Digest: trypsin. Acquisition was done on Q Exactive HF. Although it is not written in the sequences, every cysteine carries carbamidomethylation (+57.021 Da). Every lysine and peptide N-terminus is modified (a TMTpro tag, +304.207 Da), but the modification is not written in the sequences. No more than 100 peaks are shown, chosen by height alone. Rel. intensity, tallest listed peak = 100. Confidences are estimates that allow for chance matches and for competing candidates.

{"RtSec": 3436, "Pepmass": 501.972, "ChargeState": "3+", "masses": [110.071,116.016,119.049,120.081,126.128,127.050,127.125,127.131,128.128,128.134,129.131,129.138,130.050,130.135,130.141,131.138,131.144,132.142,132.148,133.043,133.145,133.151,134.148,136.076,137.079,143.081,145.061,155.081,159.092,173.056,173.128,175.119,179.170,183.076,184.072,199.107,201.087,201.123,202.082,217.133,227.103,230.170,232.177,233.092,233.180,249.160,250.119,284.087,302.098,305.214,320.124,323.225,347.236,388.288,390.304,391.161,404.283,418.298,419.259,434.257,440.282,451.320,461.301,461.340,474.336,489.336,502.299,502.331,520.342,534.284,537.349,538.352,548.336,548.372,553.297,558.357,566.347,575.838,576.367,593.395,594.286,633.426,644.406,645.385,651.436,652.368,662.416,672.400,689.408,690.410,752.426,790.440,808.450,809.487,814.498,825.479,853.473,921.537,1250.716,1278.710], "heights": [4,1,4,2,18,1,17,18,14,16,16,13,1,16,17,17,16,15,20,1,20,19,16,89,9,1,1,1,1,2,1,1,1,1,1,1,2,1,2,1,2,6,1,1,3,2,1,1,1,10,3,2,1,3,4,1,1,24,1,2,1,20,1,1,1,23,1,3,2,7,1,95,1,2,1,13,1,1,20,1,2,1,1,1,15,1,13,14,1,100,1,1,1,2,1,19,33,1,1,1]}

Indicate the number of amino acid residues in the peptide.
Residue count: 8.

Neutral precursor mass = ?
Using (m/z − 1.00728) × 3, the mass is 1502.894 Da.

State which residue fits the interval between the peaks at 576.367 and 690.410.
Subtraction gives 114.043, which matches the residue mass of asparagine (N) (114.043).

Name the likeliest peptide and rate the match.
{"LASNYISK": "99%"}

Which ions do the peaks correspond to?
{"451.320": "y1", "538.352": "y2", "651.436": "y3", "814.498": "y4", "418.298": "b1", "489.336": "b2", "576.367": "b3", "690.410": "b4", "853.473": "b5", "520.342": "y2-H2O", "633.426": "y3-H2O", "558.357": "b3-H2O", "672.400": "b4-H2O", "390.304": "a1", "461.340": "a2", "548.372": "a3", "662.416": "a4", "825.479": "a5", "173.128": "int IS-CO", "184.072": "int SN-H2O", "201.123": "int IS", "202.082": "int SN", "136.076": "imm(Y)", "305.214": "tag ion", "126.128": "reporter", "127.125": "reporter", "127.131": "reporter", "128.128": "reporter", "128.134": "reporter", "129.131": "reporter", "129.138": "reporter", "130.135": "reporter", "130.141": "reporter", "131.138": "reporter", "131.144": "reporter", "132.142": "reporter", "132.148": "reporter", "133.145": "reporter", "133.151": "reporter", "134.148": "reporter", "137.079": "imm(Y) M+1"}

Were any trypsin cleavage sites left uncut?
Zero.

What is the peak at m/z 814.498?
The ion y4 gives the peak at m/z 814.498; it corresponds to the last 4 residues (YISK), charge 1+.

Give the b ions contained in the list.
b1, b2, b3, b4 and b5.

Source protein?
Acyl-coenzyme A thioesterase MBLAC2 (Mblac2, D4A249), residues 243 to 250.